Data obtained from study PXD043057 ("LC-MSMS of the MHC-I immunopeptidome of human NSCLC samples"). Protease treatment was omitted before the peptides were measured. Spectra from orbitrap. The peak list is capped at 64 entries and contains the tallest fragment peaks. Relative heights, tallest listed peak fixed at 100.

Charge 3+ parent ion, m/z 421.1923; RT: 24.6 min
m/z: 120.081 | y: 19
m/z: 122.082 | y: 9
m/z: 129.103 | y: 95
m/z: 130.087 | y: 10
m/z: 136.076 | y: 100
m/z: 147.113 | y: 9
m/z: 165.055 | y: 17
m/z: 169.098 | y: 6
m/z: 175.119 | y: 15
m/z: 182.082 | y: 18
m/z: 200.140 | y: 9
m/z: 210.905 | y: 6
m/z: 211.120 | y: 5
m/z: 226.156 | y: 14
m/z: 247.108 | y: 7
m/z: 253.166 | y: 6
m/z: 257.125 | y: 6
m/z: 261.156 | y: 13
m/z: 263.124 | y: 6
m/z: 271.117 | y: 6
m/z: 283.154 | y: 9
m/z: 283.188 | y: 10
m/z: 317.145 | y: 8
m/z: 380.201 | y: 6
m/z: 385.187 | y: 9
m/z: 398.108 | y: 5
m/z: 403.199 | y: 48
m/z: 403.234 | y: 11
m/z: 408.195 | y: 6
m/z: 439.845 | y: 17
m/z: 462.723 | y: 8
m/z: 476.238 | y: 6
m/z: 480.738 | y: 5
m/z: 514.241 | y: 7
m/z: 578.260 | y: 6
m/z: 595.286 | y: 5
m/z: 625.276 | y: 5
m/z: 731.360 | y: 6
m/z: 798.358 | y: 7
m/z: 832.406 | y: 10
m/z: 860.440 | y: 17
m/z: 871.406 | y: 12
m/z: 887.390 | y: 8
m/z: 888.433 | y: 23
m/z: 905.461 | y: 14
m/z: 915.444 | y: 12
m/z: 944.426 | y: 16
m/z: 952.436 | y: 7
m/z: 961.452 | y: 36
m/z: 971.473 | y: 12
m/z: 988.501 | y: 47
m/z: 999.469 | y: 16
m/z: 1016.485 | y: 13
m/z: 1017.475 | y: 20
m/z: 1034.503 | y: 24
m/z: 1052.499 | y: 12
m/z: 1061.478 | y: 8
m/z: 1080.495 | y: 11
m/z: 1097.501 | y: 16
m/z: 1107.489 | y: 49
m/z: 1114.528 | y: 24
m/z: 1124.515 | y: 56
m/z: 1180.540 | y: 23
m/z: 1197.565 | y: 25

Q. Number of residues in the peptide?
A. Residue count: 9.

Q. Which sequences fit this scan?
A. M[Oxidation]ARYEREQY [0.98]

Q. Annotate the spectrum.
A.
  136.076 Imm-Y
  182.082 y1
  403.199 b6-H2O^2
  578.260 y4-NH3
  595.286 y4
  887.390 y6
  888.433 b7-CH4SO
  952.436 b7
  1052.499 a8
  1080.495 b8
  1097.501 y8-NH3
  1114.528 y8

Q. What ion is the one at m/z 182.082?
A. At m/z 182.082 the ion is y1, which denotes the last residue (Y), charge 1+.

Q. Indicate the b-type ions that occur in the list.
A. b7 and b8.

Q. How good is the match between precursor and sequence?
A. Calculated m/z 421.1925 implies an error of -0.5 ppm.